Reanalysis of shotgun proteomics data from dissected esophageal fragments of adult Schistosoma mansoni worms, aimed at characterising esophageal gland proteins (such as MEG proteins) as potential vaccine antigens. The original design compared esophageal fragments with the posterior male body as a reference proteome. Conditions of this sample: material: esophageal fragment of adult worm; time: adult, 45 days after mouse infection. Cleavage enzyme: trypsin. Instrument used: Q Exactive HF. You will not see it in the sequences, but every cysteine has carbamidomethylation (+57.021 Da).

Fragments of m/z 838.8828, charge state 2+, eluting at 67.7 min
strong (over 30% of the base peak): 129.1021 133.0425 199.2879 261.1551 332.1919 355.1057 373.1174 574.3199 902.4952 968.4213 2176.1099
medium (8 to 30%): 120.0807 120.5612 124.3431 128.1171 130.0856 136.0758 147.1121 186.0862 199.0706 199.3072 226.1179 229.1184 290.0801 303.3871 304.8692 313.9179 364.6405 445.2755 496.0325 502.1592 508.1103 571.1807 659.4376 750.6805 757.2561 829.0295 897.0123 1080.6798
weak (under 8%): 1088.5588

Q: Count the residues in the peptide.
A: Residue count: 14.

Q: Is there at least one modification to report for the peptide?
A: Yes, it bears cyclisation to pyroglutamate on the N-terminus.

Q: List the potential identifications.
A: [-17.0265]-QTCESWSLQELANK
Confidence: 99%

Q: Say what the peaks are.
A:
ion	m/z
y1	147.1121
y2	261.1551
y3	332.1919
y4	445.2755
y5	574.3199
y8	902.4952
y9	1088.5588
b3	373.1174
b4	502.1592
y1-H2O	129.1021
y1-NH3	130.0856
b3-H2O	355.1057
b5-H2O	571.1807
b6-H2O	757.2561
imm. C(cam)	133.0425